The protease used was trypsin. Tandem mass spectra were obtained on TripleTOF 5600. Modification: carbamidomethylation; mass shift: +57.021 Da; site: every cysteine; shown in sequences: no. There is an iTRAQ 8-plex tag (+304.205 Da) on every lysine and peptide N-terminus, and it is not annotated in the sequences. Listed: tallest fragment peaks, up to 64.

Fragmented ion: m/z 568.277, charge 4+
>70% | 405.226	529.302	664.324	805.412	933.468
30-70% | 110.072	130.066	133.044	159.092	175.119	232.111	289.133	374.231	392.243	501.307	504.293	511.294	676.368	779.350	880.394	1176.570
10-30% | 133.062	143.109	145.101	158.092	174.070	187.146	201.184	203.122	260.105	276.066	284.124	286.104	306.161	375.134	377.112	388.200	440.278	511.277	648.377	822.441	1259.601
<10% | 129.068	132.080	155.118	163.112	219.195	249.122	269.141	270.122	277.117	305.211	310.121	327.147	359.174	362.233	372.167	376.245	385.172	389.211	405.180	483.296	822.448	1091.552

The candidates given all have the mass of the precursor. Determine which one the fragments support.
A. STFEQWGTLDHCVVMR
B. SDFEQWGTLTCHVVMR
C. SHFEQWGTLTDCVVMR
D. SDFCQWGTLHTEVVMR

Choice C, SHFEQWGTLTDCVVMR. In terms of matched b and y ions, the counts are 6 for A, 5 for B, 13 for C and 5 for D.

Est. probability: 99%
Matched peaks: 175.119: y1, 306.161: y2, 405.226: y3, 504.293: y4, 664.324: y5, 779.350: y6, 880.394: y7, 392.243: b1, 529.302: b2, 676.368: b3, 805.412: b4, 933.468: b5, 1176.570: b7, 158.092: y1-NH3, 289.133: y2-NH3, 388.200: y3-NH3, 511.294: b2-H2O, 1259.601: b8-H2O, 501.307: a2, 648.377: a3, 232.111: internal-CV-CO, 249.122: internal-FE-CO, 260.105: internal-CV, 276.066: internal-DC, 277.117: internal-FE, 359.174: internal-CVV, 372.167: internal-QWG, 375.134: internal-DCV, 377.112: internal-TDC, 110.072: imm(H), 133.044: imm(C(cam)), 159.092: imm(W), 305.211: intact tag